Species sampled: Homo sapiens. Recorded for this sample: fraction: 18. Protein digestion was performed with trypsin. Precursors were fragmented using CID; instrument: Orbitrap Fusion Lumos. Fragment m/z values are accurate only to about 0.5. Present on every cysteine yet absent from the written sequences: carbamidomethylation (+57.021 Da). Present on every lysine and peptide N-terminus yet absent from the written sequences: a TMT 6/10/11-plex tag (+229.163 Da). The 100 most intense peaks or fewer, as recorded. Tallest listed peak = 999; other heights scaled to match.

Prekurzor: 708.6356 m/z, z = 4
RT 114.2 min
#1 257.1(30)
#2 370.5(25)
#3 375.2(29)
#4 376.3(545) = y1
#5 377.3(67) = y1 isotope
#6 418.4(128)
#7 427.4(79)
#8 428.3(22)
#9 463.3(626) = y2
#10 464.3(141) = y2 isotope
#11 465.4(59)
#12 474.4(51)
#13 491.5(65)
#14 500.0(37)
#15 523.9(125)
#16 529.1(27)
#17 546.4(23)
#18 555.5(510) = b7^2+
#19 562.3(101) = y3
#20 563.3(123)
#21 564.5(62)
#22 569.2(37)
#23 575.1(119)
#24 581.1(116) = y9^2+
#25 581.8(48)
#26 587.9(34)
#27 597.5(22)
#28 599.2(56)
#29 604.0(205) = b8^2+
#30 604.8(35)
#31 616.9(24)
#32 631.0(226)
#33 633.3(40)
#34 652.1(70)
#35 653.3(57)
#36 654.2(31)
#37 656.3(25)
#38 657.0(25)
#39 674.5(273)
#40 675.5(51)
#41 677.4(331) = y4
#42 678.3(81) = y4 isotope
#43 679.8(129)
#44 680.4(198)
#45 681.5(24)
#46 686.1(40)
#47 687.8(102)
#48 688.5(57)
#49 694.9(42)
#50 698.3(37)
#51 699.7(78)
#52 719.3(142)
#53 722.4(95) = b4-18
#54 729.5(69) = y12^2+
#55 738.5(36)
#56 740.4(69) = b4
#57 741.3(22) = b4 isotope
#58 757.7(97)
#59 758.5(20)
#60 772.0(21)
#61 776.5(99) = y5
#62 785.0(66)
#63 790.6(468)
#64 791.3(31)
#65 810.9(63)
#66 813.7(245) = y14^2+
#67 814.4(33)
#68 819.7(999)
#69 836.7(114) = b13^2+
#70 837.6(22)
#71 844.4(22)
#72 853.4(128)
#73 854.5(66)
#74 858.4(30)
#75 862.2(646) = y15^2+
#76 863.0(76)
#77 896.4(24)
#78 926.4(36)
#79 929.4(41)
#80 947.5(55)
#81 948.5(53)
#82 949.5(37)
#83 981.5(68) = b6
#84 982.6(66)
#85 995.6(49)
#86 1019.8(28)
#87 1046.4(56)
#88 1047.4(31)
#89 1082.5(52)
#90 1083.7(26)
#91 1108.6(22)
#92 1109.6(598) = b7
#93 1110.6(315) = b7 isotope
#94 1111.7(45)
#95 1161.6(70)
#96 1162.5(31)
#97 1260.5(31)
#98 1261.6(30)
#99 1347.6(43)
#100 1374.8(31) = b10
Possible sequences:
1. YFISLQQPPAPAEPESAVDVSK, probability 99%
PTMs: only the fixed ones
Error: -0.9 ppm
Share of listed intensity explained: 46%
Backbone bonds with an ion: 11 of 21
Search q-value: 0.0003
Precursor neutral mass: 2830.513 Da
Order not shown by the fragments: Y1-S4, L5-Q6, P9-A10, P11-E13, P14-A17